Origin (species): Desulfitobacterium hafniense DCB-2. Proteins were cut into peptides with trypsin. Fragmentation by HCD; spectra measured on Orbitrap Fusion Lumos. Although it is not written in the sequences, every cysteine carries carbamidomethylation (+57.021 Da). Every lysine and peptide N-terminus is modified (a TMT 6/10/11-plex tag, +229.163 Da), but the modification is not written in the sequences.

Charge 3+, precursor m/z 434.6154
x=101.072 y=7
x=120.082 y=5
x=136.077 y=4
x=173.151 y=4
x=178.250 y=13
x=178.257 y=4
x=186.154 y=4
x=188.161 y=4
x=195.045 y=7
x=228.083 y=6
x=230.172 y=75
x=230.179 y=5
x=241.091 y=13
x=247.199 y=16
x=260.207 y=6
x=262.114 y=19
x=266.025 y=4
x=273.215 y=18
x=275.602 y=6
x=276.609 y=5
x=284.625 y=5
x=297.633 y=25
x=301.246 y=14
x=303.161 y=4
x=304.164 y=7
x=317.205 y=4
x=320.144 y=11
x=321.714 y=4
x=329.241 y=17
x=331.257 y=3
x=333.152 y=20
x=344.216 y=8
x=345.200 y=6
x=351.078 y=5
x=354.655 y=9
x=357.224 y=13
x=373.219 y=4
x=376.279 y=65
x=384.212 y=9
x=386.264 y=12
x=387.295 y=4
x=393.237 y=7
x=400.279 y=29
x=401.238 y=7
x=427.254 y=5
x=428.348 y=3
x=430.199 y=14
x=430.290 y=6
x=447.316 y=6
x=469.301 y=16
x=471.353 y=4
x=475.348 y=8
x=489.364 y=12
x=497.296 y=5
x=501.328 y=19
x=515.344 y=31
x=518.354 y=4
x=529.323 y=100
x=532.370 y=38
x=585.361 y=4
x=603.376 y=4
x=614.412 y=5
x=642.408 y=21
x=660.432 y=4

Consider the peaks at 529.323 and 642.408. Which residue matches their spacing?
Between the peaks lies a gap of 113.085, matching leucine or isoleucine (L/I), for which the residue mass is 113.084.

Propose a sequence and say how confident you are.
#1 VAELQGVK | secure, 99%

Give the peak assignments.
101.072 = Imm-Q, 230.172 = tag ion, 301.246 = a1, 329.241 = b1, 376.279 = y1, 400.279 = b2, 475.348 = y2, 501.328 = a3, 515.344 = y3-17, 529.323 = b3, 532.370 = y3, 614.412 = a4, 642.408 = b4, 660.432 = y4